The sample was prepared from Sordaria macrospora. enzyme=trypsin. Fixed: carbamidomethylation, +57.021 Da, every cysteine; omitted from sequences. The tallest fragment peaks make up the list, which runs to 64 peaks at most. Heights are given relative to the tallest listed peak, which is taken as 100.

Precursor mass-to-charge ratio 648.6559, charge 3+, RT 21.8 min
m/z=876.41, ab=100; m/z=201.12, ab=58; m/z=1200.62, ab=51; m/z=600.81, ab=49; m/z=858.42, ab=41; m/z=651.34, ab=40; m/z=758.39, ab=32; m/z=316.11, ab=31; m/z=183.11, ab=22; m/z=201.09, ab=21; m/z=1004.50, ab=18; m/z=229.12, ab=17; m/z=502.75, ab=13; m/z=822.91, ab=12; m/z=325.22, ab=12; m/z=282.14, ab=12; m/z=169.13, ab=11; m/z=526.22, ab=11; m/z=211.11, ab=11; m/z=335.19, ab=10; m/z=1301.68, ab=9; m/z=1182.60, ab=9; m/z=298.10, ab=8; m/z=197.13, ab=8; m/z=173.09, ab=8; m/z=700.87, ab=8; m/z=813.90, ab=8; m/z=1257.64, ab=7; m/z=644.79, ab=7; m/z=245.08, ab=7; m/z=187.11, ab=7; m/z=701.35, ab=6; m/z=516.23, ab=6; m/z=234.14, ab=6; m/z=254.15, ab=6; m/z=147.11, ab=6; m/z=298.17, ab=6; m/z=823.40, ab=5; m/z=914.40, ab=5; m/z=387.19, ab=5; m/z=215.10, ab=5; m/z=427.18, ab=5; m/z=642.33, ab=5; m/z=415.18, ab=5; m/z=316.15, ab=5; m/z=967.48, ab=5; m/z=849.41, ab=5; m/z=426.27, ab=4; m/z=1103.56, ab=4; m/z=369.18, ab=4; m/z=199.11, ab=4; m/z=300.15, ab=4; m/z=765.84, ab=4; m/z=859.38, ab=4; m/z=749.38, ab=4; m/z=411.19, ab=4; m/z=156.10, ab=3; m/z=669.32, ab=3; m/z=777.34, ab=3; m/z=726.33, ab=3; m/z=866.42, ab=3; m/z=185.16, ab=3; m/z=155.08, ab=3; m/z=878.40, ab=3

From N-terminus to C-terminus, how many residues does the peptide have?
It has 18 residues.

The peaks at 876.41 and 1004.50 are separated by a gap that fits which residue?
Observed 128.09, residue mass 128.09, matched to lysine (K).

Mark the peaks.
y1: 147.11
y2: 234.14
y3: 335.19
y8: 876.41
y9: 1004.50
y9^2: 502.75
y10: 1103.56
y11: 1200.62
y11^2: 600.81
y12: 1301.68
y12^2: 651.34
y13^2: 700.87
y14^2: 758.39
y15^2: 822.91
y16^2: 858.42
b2: 229.12
b3: 300.15
y8-NH3: 859.38
y11-H2O: 1182.60
y12-H2O^2: 642.33
y14-H2O^2: 749.38
y15-H2O^2: 813.90
y16-H2O^2: 849.41
b2-H2O: 211.11
b3-H2O: 282.14
b4-H2O: 411.19
b5-H2O: 526.22
b7-H2O: 726.33
a2: 201.12
PV-CO internal: 169.13
AE-CO internal: 173.09
DV-CO internal: 187.11
PV internal: 197.13
TP internal: 199.11
AE internal: 201.09
DV internal: 215.10
ED internal: 245.08
AED-H2O internal: 298.10
VTP internal: 298.17
AED internal: 316.11
DVT internal: 316.15
PVK internal: 325.22
VAED internal: 415.18
TPVK internal: 426.27

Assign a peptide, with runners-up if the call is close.
EVAEDVTPVKPNNTDTSK
Chance of being right: 0.99